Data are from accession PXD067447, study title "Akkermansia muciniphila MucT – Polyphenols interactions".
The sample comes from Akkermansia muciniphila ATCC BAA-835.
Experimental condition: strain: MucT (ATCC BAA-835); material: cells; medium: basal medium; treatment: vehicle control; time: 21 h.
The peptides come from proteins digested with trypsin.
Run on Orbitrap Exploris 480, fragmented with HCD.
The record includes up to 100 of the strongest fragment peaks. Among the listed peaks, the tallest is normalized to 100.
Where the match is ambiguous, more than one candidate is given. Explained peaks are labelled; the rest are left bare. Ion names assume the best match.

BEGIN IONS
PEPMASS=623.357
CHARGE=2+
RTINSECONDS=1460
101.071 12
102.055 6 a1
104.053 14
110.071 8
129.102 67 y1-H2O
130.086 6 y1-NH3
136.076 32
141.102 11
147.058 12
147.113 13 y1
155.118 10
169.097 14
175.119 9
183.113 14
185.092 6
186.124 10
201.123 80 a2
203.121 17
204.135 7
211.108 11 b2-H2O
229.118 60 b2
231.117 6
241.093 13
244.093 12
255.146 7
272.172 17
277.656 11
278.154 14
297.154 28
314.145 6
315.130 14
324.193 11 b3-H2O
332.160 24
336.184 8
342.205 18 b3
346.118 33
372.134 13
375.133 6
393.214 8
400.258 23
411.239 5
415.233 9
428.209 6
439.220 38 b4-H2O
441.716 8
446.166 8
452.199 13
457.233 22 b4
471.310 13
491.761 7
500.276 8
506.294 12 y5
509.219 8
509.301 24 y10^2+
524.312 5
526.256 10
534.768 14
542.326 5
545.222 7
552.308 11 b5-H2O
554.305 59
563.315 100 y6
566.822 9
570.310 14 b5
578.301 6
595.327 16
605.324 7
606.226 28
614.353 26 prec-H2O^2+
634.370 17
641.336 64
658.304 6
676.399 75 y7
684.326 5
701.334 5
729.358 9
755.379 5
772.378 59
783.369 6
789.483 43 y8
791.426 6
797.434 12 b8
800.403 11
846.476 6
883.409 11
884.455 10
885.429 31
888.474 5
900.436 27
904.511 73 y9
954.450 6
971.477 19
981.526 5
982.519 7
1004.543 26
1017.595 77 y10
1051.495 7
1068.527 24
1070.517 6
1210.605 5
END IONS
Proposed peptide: EVLDLIGGSSKK - 99%
PTMs: none; Formula: C54H96N14O19; Bonds covered: 8 of 11; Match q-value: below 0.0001; Protein match: Translation initiation factor IF-2 (infB, B2UQQ3); Location: 13-24; Organism: Akkermansia muciniphila; Order not fixed by the main ion series: E1-V2, S9-K11
Apparently also in the isolation window: VMNEAIAAPAQMSPNAPR [z=3] - y1 175.119, b2 231.117, y2 272.172, y5 554.305, y6 641.336, b7 729.358, y7 772.378, b8 800.403, y8 900.436, y9 971.477, y10 1068.527, y12 1210.605